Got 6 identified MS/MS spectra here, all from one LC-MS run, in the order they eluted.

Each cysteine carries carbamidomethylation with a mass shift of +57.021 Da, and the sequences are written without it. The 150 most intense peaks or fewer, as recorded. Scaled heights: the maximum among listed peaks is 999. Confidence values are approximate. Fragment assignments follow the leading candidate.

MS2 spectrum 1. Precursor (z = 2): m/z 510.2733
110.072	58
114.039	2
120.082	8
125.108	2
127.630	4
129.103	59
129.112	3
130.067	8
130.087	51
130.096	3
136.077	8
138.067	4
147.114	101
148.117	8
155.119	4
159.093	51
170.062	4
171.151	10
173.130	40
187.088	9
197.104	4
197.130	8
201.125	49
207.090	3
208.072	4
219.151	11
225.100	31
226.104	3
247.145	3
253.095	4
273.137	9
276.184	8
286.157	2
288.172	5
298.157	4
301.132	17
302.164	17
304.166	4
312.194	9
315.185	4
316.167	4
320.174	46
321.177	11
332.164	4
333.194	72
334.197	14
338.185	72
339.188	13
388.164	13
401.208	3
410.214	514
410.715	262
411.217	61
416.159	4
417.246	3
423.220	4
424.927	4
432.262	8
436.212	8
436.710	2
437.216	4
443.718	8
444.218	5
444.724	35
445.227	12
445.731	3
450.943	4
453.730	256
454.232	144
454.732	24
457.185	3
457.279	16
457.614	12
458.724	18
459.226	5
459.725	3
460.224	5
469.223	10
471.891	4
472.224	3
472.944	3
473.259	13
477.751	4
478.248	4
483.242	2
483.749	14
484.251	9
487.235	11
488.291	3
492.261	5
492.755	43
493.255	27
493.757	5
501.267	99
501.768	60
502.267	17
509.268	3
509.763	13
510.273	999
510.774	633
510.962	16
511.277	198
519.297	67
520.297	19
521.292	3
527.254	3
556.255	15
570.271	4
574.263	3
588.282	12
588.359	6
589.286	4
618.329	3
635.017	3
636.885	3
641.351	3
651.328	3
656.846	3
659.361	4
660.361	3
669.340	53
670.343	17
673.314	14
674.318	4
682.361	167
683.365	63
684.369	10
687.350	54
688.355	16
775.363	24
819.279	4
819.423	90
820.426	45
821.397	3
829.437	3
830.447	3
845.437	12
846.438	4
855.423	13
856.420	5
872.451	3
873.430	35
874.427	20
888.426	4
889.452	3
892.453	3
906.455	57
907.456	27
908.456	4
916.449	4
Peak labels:
- y1, 147.114
- y2, 333.194
- y3, 432.262
- y4, 519.297
- y5, 682.361
- y6, 819.423
- y6^2+, 410.214
- y7, 906.455
- y7^2+, 453.730
- b2, 201.125
- b3, 338.185
- b5, 588.282
- b6, 687.350
- b7, 873.430
- y1-H2O, 129.103
- y1-NH3, 130.087
- y2-H2O, 315.185
- y2-NH3, 316.167
- y6-H2O^2+, 401.208
- y7-H2O^2+, 444.724
- b3-H2O, 320.174
- b4-H2O, 483.242
- b5-H2O, 570.271
- b6-H2O, 669.340
- b7-H2O, 855.423
- a2, 173.130
- a6, 659.361
- a7, 845.437
- precursor-H2O^2+, 501.267
- precursor^2+, 510.273
- internal-SH-CO, 197.104
- internal-SH-H2O, 207.090
- internal-SH, 225.100
- internal-HY-CO, 273.137
- internal-VW, 286.157
- internal-HY, 301.132
- internal-SHY, 388.164
- internal-HYSV, 487.235
- imm(H), 110.072
- imm(Y), 136.077
- imm(W), 159.093
- y1 iso1, 148.117
- internal-SH iso1, 226.104
- b3-H2O iso1, 321.177
- y2 iso1, 334.197
- b3 iso1, 339.188
- y6^2+ iso1, 410.715
- y6^2+ iso2, 411.217
- y7-H2O^2+ iso1, 445.227
- y7-H2O^2+ iso2, 445.731
- y7^2+ iso1, 454.232
- y7^2+ iso2, 454.732
- precursor-H2O^2+ iso1, 501.768
- precursor-H2O^2+ iso2, 502.267
- precursor^2+ iso1, 510.774
- precursor^2+ iso2, 511.277
- y4 iso1, 520.297
- b5 iso1, 589.286
- a6 iso1, 660.361
- b6-H2O iso1, 670.343
- y5 iso1, 683.365
- y5 iso2, 684.369
- b6 iso1, 688.355
- y6 iso1, 820.426
- a7 iso1, 846.438
- b7-H2O iso1, 856.420
- b7 iso1, 874.427
- y7 iso1, 907.456
- y7 iso2, 908.456
Rank 1: LSHYSVWK (99%)
Explained intensity: 90%; Protein match: Procollagen galactosyltransferase 2 (COLGALT2, Q8IYK4); Neutral mass: 1018.532 Da

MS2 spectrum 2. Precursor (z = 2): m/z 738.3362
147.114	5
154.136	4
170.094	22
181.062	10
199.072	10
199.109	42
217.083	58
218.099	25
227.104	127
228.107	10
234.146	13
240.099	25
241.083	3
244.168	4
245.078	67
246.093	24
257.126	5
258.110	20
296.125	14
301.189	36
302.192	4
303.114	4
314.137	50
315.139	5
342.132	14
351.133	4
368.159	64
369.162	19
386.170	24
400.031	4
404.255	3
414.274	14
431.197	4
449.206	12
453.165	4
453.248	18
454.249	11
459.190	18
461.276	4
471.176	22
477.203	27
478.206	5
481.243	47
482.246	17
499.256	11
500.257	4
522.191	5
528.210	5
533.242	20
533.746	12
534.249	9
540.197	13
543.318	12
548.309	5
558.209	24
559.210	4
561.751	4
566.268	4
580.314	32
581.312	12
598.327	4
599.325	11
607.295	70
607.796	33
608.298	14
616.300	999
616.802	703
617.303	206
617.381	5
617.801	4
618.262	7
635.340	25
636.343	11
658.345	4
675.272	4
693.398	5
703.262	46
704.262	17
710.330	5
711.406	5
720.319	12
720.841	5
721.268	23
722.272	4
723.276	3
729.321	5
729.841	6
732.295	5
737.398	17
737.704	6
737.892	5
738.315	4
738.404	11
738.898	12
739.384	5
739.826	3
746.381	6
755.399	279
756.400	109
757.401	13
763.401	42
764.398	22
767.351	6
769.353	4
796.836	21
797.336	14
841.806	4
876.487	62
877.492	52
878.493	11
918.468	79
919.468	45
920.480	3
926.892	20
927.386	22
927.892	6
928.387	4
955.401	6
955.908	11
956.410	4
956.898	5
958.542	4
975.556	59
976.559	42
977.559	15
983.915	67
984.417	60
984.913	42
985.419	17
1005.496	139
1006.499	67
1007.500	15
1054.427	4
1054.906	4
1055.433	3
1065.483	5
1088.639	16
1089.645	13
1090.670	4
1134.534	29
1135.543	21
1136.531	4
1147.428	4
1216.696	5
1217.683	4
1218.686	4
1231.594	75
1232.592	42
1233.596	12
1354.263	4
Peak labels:
- y1, 147.114
- y2, 244.168
- y3, 301.189
- y4, 414.274
- y5, 543.318
- y6, 658.345
- y7, 755.399
- y8, 918.468
- y9, 1005.496
- y10, 1134.534
- y11, 1231.594
- y11^2+, 616.300
- b2, 245.078
- b3, 342.132
- b4, 471.176
- b5, 558.209
- b6, 721.268
- y11-H2O^2+, 607.295
- b4-H2O, 453.165
- b5-H2O, 540.197
- b6-H2O, 703.262
- a2, 217.083
- a3, 314.137
- internal-EP-CO, 199.109
- internal-EP, 227.104
- internal-PESY, 477.203
- internal-EP iso1, 228.107
- y3 iso1, 302.192
- a3 iso1, 315.139
- internal-PESY iso1, 478.206
- b5 iso1, 559.210
- y11-H2O^2+ iso1, 607.796
- y11-H2O^2+ iso2, 608.298
- y11^2+ iso1, 616.802
- y11^2+ iso2, 617.303
- y11^2+ iso3, 617.801
- b6-H2O iso1, 704.262
- b6 iso1, 722.272
- b6 iso2, 723.276
- y7 iso1, 756.400
- y7 iso2, 757.401
- y8 iso1, 919.468
- y9 iso1, 1006.499
- y9 iso2, 1007.500
- y10 iso1, 1135.543
- y11 iso1, 1232.592
- y11 iso2, 1233.596
Rank 1: DEPESYPDEIGPK (99%)
Explained intensity: 72%; Protein match: Procollagen galactosyltransferase 2 (COLGALT2, Q8IYK4); Neutral mass: 1474.658 Da

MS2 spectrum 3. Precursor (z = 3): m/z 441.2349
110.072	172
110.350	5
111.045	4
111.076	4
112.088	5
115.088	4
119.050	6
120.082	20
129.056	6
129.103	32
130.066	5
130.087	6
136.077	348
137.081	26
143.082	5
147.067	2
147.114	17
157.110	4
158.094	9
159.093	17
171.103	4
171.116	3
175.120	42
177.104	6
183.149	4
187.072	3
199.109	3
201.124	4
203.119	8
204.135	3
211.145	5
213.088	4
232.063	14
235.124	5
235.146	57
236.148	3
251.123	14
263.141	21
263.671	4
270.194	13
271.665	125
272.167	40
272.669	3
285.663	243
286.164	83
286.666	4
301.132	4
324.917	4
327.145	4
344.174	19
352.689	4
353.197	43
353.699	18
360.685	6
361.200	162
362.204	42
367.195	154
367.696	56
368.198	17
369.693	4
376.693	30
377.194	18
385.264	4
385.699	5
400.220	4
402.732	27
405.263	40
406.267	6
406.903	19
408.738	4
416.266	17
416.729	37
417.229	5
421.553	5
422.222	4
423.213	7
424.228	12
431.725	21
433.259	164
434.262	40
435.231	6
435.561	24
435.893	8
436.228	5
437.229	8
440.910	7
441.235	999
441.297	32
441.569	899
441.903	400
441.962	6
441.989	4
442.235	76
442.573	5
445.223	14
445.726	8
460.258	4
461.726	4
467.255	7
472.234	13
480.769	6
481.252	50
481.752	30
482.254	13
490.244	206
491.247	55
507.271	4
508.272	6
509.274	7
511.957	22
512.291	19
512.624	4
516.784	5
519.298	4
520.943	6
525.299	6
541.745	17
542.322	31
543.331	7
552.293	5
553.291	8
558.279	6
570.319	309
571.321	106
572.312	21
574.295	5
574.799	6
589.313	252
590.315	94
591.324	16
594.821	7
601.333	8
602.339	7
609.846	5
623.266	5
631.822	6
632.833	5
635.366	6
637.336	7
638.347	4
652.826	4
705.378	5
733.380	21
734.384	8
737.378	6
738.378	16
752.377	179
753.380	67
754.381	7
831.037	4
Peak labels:
- y1, 175.120
- y2, 361.200
- y3, 490.244
- y4, 589.313
- y5, 752.377
- y5^2+, 376.693
- y6^2+, 445.223
- b2, 270.194
- b3, 433.259
- b4, 570.319
- b4^2+, 285.663
- b5, 733.380
- b5^2+, 367.195
- b6^2+, 416.729
- b7^2+, 481.252
- b8^2+, 574.295
- y1-H2O, 157.110
- y1-NH3, 158.094
- y2-NH3, 344.174
- y3-H2O, 472.234
- b4-NH3, 553.291
- a3, 405.263
- a4, 542.322
- precursor-H2O^3+, 435.231
- precursor-NH3^3+, 435.561
- precursor^3+, 441.235
- internal-YV-CO, 235.146
- internal-YV, 263.141
- internal-YH, 301.132
- imm(H), 110.072
- imm(R-NH3), 112.088
- imm(Y), 136.077
- imm(W), 159.093
- imm(H) iso1, 111.076
- imm(Y) iso1, 137.081
- internal-YV-CO iso1, 236.148
- b4^2+ iso1, 286.164
- b4^2+ iso2, 286.666
- y2 iso1, 362.204
- b5^2+ iso1, 367.696
- b5^2+ iso2, 368.198
- y5^2+ iso1, 377.194
- a3 iso1, 406.267
- b6^2+ iso1, 417.229
- b3 iso1, 434.262
- precursor-NH3^3+ iso1, 435.893
- precursor-NH3^3+ iso2, 436.228
- precursor^3+ iso1, 441.569
- precursor^3+ iso2, 441.903
- precursor^3+ iso3, 442.235
- y6^2+ iso1, 445.726
- b7^2+ iso1, 481.752
- b7^2+ iso2, 482.254
- y3 iso1, 491.247
- a4 iso1, 543.331
- b4 iso1, 571.321
- b8^2+ iso1, 574.799
- y4 iso1, 590.315
- y4 iso2, 591.324
- b5 iso1, 734.384
- y5 iso1, 753.380
- y5 iso2, 754.381
Rank 1: RLYHYVEWR (99%)
Explained intensity: 87%; Protein match: Procollagen galactosyltransferase 2 (COLGALT2, Q8IYK4); Neutral mass: 1320.683 Da

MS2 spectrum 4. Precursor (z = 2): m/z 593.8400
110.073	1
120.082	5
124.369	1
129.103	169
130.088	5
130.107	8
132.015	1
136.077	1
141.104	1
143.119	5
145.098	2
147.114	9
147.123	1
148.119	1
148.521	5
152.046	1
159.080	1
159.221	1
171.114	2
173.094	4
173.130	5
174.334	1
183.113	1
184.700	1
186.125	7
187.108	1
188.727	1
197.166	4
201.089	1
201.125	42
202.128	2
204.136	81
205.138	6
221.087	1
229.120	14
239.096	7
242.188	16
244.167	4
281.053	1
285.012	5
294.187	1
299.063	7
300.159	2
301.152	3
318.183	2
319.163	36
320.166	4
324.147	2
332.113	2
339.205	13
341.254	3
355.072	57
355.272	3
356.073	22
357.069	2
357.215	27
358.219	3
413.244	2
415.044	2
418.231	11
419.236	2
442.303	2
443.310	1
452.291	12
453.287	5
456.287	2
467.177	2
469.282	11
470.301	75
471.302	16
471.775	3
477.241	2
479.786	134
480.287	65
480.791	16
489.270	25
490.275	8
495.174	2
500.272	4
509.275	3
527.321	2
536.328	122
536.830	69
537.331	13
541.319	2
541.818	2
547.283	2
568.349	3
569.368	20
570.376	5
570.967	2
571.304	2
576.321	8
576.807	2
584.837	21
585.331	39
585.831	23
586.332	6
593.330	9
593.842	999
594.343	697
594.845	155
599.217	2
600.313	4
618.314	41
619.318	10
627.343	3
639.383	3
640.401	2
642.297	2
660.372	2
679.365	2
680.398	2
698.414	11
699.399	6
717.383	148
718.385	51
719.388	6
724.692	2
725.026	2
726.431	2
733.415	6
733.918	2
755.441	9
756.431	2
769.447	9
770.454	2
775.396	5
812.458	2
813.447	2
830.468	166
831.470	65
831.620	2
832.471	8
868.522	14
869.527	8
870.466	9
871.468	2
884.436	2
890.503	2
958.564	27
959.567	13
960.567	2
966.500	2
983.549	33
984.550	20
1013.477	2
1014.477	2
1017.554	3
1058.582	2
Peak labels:
- y1, 147.114
- y2, 204.136
- y3, 319.163
- y4, 418.231
- y5, 489.270
- y6, 618.314
- y7, 717.383
- y8, 830.468
- y9, 958.564
- y9^2+, 479.786
- b2, 229.120
- b3, 357.215
- b4, 470.301
- b5, 569.368
- b6, 698.414
- b7, 769.447
- b8, 868.522
- b9, 983.549
- y1-H2O, 129.103
- y1-NH3, 130.088
- y2-H2O, 186.125
- y2-NH3, 187.108
- y3-H2O, 301.152
- y8-H2O, 812.458
- y8-NH3, 813.447
- b3-H2O, 339.205
- b4-H2O, 452.291
- b6-H2O, 680.398
- a2, 201.125
- a4, 442.303
- precursor-H2O^2+, 584.837
- precursor-NH3^2+, 585.331
- precursor^2+, 593.842
- internal-AV-CO, 143.119
- internal-AV, 171.114
- internal-EA-CO, 173.094
- internal-EA, 201.089
- internal-KI, 242.188
- internal-VEA, 300.159
- internal-VKI, 341.254
- internal-IVEA, 413.244
- y1-H2O iso1, 130.107
- y1 iso1, 148.119
- a2 iso1, 202.128
- y2 iso1, 205.138
- y3 iso1, 320.166
- b3 iso1, 358.219
- y4 iso1, 419.236
- a4 iso1, 443.310
- b4 iso1, 471.302
- y9^2+ iso1, 480.287
- y9^2+ iso2, 480.791
- y5 iso1, 490.275
- b5 iso1, 570.376
- precursor-NH3^2+ iso1, 585.831
- precursor-NH3^2+ iso2, 586.332
- precursor^2+ iso1, 594.343
- precursor^2+ iso2, 594.845
- y6 iso1, 619.318
- y7 iso1, 718.385
- y7 iso2, 719.388
- b7 iso1, 770.454
- y8 iso1, 831.470
- y8 iso2, 832.471
- b8 iso1, 869.527
- y9 iso1, 959.567
- y9 iso2, 960.567
- b9 iso1, 984.550
Rank 1: EVKIVEAVDGK (99%)
Explained intensity: 87%; Protein match: Procollagen galactosyltransferase 2 (COLGALT2, Q8IYK4); Neutral mass: 1185.665 Da

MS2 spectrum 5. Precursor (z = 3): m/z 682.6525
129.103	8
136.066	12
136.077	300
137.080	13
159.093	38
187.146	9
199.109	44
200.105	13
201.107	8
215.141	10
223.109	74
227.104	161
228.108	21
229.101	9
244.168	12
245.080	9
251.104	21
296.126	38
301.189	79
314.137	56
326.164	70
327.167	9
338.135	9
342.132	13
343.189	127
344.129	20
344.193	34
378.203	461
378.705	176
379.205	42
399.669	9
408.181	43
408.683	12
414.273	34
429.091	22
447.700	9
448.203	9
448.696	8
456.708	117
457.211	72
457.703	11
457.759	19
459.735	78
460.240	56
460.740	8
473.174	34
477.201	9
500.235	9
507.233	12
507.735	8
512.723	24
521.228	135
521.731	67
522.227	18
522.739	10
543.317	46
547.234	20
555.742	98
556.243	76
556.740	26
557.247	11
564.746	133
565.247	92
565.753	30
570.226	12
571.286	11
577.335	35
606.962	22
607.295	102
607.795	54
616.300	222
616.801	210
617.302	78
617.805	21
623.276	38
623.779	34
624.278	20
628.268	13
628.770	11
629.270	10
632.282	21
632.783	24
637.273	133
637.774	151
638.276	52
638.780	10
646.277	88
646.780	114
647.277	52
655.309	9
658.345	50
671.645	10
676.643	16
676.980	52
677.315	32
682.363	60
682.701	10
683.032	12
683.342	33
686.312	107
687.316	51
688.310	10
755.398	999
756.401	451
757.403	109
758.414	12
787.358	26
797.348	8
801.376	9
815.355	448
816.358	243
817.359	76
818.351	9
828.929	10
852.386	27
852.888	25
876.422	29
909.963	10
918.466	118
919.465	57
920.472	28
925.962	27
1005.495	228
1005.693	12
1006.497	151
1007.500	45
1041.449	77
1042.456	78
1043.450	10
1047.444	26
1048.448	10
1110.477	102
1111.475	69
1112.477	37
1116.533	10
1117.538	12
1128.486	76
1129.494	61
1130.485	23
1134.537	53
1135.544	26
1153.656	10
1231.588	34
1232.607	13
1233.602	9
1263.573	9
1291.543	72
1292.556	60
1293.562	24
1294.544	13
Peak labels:
- y2, 244.168
- y3, 301.189
- y4, 414.273
- y5, 543.317
- y6, 658.345
- y7, 755.398
- y7^2+, 378.203
- y8, 918.466
- y8^2+, 459.735
- y9, 1005.495
- y10, 1134.537
- y11, 1231.588
- y11^2+, 616.300
- y15^2+, 852.386
- b2, 343.189
- b4, 571.286
- b5, 686.312
- b6, 815.355
- b6^2+, 408.181
- b7^2+, 456.708
- b8, 1041.449
- b8^2+, 521.228
- b9, 1128.486
- b9^2+, 564.746
- b10, 1291.543
- b10^2+, 646.277
- y1-H2O, 129.103
- y10-H2O, 1116.533
- y11-H2O^2+, 607.295
- b2-NH3, 326.164
- b6-H2O, 797.348
- b6-NH3^2+, 399.669
- b7-H2O^2+, 447.700
- b9-H2O, 1110.477
- b9-H2O^2+, 555.742
- b10-H2O^2+, 637.273
- a6, 787.358
- precursor-H2O^3+, 676.643
- precursor-NH3^3+, 676.980
- internal-EP-CO, 199.109
- internal-PM-CO, 201.107
- internal-SY-CO, 223.109
- internal-EP, 227.104
- internal-PM, 229.101
- internal-DE, 245.080
- internal-SY, 251.104
- internal-PES-H2O, 296.126
- internal-PES, 314.137
- internal-DEP, 342.132
- internal-PMD, 344.129
- internal-PMDE, 473.174
- internal-PESY, 477.201
- internal-RPMD, 500.235
- internal-PMDEP, 570.226
- imm(Y), 136.077
- imm(W), 159.093
- imm(Y) iso1, 137.080
- internal-EP iso1, 228.108
- b2-NH3 iso1, 327.167
- b2 iso1, 344.193
- y7^2+ iso1, 378.705
- y7^2+ iso2, 379.205
- b6^2+ iso1, 408.683
- b7-H2O^2+ iso1, 448.203
- b7^2+ iso1, 457.211
- y8^2+ iso1, 460.240
- y8^2+ iso2, 460.740
- b8^2+ iso1, 521.731
- b9-H2O^2+ iso1, 556.243
- b9-H2O^2+ iso2, 556.740
- b9-H2O^2+ iso3, 557.247
- b9^2+ iso1, 565.247
- b9^2+ iso2, 565.753
- y11-H2O^2+ iso1, 607.795
- y11^2+ iso1, 616.801
- y11^2+ iso2, 617.302
- y11^2+ iso3, 617.805
- b10-H2O^2+ iso1, 637.774
- b10-H2O^2+ iso2, 638.276
- b10-H2O^2+ iso3, 638.780
- b10^2+ iso1, 646.780
- b10^2+ iso2, 647.277
- precursor-NH3^3+ iso1, 677.315
- b5 iso1, 687.316
- y7 iso1, 756.401
- y7 iso2, 757.403
- b6 iso1, 816.358
- b6 iso2, 817.359
- y15^2+ iso1, 852.888
- y8 iso1, 919.465
- y8 iso2, 920.472
- y9 iso1, 1006.497
- y9 iso2, 1007.500
- b8 iso1, 1042.456
- b8 iso2, 1043.450
- b9-H2O iso1, 1111.475
- b9-H2O iso2, 1112.477
- y10-H2O iso1, 1117.538
- b9 iso1, 1129.494
- y10 iso1, 1135.544
- b10 iso1, 1292.556
- b10 iso2, 1293.562
Rank 1: WRPMDEPESYPDEIGPK (99%)
Explained intensity: 91%; Protein match: Procollagen galactosyltransferase 2 (COLGALT2, Q8IYK4); Neutral mass: 2044.936 Da

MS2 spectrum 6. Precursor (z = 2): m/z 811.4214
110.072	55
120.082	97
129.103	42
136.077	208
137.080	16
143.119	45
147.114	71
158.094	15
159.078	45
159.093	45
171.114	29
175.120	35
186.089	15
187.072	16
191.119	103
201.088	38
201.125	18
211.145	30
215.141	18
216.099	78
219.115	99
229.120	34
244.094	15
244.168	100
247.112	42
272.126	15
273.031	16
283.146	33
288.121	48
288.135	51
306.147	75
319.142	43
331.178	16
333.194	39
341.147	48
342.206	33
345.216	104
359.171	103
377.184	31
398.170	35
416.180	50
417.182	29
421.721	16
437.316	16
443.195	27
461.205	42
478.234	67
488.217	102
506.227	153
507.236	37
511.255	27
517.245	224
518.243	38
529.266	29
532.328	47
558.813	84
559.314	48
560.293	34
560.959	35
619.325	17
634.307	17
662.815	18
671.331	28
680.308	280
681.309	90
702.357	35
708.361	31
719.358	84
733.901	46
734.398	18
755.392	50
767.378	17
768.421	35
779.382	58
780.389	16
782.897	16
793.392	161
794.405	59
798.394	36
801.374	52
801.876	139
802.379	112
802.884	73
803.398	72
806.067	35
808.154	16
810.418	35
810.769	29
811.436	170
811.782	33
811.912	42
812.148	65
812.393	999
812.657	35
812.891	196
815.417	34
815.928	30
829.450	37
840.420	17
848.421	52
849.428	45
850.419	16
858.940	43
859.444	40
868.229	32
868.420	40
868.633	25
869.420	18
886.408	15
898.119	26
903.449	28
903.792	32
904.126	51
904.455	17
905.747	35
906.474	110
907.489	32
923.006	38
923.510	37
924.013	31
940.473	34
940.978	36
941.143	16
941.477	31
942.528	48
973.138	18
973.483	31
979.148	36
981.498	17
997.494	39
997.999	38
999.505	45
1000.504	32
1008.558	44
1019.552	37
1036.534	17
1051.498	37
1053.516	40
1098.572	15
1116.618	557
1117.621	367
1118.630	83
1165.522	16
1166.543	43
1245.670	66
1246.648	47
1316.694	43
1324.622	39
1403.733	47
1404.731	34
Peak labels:
- y2, 319.142
- y4, 517.245
- y5, 680.308
- y6, 793.392
- y7, 906.474
- y8, 1019.552
- y9, 1116.618
- y9^2+, 558.813
- y10, 1245.670
- y11, 1316.694
- y12, 1403.733
- b2, 219.115
- b3, 306.147
- b4, 377.184
- b5, 506.227
- b8, 829.450
- b9, 942.528
- b3-H2O, 288.135
- b4-H2O, 359.171
- b5-H2O, 488.217
- a2, 191.119
- a5, 478.234
- internal-SA, 159.078
- internal-AE, 201.088
- internal-PL, 211.145
- internal-SAE, 288.121
- internal-PLLI, 437.316
- imm(H), 110.072
- imm(F), 120.082
- imm(Y), 136.077
- imm(Y) iso1, 137.080
- y4 iso1, 518.243
- y9^2+ iso1, 559.314
- y5 iso1, 681.309
- y9 iso1, 1117.621
- y9 iso2, 1118.630
- y12 iso1, 1404.731
Rank 1: AFSAEPLLIYPTHY (99%)
Explained intensity: 41%; Protein match: Procollagen galactosyltransferase 2 (COLGALT2, Q8IYK4); Neutral mass: 1620.828 Da

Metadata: Sample origin: Homo sapiens. Ion dissociation was performed by HCD.